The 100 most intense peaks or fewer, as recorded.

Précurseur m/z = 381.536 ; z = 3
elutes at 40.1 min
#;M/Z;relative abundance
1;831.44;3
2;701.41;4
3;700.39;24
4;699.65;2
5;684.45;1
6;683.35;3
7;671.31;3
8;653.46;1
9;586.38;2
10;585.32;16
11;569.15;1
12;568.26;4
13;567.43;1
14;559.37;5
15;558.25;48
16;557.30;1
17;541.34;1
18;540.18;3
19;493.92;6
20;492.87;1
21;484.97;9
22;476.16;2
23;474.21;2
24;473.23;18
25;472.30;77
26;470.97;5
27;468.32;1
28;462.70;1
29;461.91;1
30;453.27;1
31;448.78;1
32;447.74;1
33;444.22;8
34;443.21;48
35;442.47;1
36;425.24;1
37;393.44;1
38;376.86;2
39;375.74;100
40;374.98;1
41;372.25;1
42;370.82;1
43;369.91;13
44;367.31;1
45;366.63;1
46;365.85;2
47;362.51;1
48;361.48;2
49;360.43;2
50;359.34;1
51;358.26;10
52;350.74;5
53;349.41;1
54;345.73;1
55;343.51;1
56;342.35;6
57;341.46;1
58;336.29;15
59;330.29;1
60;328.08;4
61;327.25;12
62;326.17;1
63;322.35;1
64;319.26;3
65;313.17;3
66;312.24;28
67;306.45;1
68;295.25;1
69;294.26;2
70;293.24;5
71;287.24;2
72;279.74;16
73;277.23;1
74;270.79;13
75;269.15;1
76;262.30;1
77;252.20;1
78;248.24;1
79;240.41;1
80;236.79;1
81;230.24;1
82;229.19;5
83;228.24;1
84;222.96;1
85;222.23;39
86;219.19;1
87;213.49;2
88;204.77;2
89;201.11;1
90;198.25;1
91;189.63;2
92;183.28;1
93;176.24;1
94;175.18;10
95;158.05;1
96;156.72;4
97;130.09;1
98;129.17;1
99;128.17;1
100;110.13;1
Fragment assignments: [(175.18, "y1+"), (312.24, "y2+"), (156.72, "y2++"), (443.21, "y3+"), (222.23, "y3++"), (558.25, "y4+"), (279.74, "y4++"), (671.31, "y5+"), (336.29, "y5++"), (358.26, "b2+"), (472.30, "b3+"), (585.32, "b4+"), (293.24, "b4++"), (700.39, "b5+"), (350.74, "b5++"), (831.44, "b6+"), (484.97, "b7++"), (270.79, "y4-H2O++"), (327.25, "y5-H2O++"), (683.35, "b5-NH3+"), (375.74, "precursor-H2O+++"), (359.34, "b2+ isotope"), (473.23, "b3+ isotope"), (559.37, "y4+ isotope"), (586.38, "b4+ isotope"), (684.45, "b5-NH3+ isotope"), (701.41, "b5+ isotope")]
Peptide: (tmt)-GANLDMHR
Match confidence: 0.99
Formula: C44[13C]4H80N15[15N]O14S | Intensity explained: 81% | Backbone bonds with an ion: 6 of 7 | Neutral mass: 1141.586 Da | Order not shown by the fragments: G1-A2

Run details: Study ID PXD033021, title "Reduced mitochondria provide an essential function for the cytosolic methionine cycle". Organism: Paratrimastix pyriformis. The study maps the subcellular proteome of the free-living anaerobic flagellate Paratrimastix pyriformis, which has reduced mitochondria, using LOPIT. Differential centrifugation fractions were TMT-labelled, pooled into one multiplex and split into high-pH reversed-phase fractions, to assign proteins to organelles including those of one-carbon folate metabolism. Conditions of this sample: material: cells; tmt channels: differential centrifugation subcellular fractions (LOPIT). Digestion of the proteins employed trypsin. These are CID spectra acquired on Orbitrap Fusion. Fragment tolerance: 0.5 m/z.